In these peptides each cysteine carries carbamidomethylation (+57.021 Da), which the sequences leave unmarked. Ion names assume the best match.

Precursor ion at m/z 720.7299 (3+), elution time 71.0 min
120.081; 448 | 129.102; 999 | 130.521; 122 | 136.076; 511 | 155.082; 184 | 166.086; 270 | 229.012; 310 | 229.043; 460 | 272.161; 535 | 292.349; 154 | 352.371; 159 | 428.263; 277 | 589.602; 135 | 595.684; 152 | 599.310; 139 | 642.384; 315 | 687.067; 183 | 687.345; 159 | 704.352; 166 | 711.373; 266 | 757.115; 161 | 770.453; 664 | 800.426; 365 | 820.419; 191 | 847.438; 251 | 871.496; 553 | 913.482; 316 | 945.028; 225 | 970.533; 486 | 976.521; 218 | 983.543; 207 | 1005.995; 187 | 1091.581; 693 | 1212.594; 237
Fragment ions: -
Call: not identified
Neutral mass: 2159.168 Da

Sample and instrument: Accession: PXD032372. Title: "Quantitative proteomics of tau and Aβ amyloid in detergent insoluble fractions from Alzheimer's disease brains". Sample organism: Homo sapiens. Sample details: material: frontal cortex; clinical group: Alzheimer's disease. Digestion was done with Lys-N. MS2 spectra: HCD, acquired on Orbitrap Eclipse.